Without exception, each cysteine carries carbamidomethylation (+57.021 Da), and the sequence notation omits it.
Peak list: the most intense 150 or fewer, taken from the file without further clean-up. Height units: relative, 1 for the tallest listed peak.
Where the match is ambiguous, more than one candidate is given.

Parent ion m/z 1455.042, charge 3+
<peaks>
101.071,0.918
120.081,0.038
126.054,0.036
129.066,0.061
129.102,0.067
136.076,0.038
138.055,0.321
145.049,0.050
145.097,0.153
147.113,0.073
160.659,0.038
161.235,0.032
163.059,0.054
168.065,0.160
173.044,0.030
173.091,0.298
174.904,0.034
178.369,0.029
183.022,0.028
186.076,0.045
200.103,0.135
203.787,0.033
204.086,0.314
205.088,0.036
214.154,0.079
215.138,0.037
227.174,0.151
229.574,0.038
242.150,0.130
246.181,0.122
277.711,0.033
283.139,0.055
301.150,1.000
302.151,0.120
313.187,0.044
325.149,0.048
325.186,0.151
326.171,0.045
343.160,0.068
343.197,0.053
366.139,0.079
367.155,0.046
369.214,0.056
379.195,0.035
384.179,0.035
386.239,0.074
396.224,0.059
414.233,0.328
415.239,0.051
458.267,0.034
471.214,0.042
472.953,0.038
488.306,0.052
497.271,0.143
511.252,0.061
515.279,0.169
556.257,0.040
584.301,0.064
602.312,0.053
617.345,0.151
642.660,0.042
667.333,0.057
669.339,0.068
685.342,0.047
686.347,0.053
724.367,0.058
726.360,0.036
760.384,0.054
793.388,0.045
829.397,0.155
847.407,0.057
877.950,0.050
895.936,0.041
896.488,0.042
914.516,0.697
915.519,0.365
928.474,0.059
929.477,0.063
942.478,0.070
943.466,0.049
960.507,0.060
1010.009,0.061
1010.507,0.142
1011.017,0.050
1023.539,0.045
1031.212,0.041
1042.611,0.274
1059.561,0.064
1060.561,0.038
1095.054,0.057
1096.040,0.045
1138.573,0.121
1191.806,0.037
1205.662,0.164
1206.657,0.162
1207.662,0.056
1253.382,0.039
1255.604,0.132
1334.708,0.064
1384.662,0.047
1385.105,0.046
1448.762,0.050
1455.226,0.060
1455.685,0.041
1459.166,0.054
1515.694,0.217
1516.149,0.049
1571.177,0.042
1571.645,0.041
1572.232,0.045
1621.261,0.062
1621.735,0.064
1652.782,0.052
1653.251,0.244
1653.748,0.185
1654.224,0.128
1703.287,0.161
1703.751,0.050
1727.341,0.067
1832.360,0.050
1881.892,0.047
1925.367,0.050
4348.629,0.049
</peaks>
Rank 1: TAQITSTGSLVFQNFEESM[Oxidation]SGIYTCFLEYKPTVEEIVK
How sure: firm, 99%
Modifications: oxidation on M19 | Theoretical neutral mass: 4362.0964 Da | Bonds covered: 24 of 37 | Species: Homo sapiens | Neutral mass: 4362.104 Da
Ion assignments: 301.150 is b3+; 101.071 is imm. Q; 914.516 is y8+; 915.519 is y8+ M+1; 414.233 is b4+; 173.091 is b2+; 1042.611 is y9+; 515.279 is b5+; 1205.662 is y10+; 1206.657 is y10+ M+1; 829.397 is b9-H2O+; 145.097 is a2+; 617.345 is y5+; 325.186 is internal-QIT-H2O; 497.271 is b5-H2O+; 1010.507 is y16++ M+1; 200.103 is internal-AQ; 1255.604 is y21++; 242.150 is internal-QI; 246.181 is y2+; 1138.573 is y19++; 302.151 is b3+ M+1; 214.154 is internal-QI-CO; 386.239 is a4+; 147.113 is y1+; 942.478 is b10-H2O+; 669.339 is internal-PTVEEI; 129.102 is y1-H2O+; 1334.708 is b13+; 584.301 is b6-H2O+; 1059.561 is b11+; 1010.009 is y16++; 960.507 is b10+; 928.474 is y15++; 396.224 is b4-H2O+; 1095.054 is y18++; 847.407 is b9+; 1207.662 is y10+ M+2; 283.139 is b3-H2O+; 760.384 is b8+; 343.197 is internal-QIT; 602.312 is b6+; 1652.782 is y27++; 488.306 is y4+; 415.239 is b4+ M+1; 1011.017 is y16++ M+2; 877.950 is y14++; 943.466 is b10-NH3+; 685.342 is b7-H2O+; 1384.662 is y23++; 313.187 is internal-AQI; 556.257 is internal-PTVEE; 120.081 is imm. F; 136.076 is imm. Y; 1060.561 is b11+ M+1; 215.138 is internal-IT

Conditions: This one is from Homo sapiens. Sample details: material: ejaculated spermatozoa. Digestion protease: trypsin. The fragmentation method was HCD.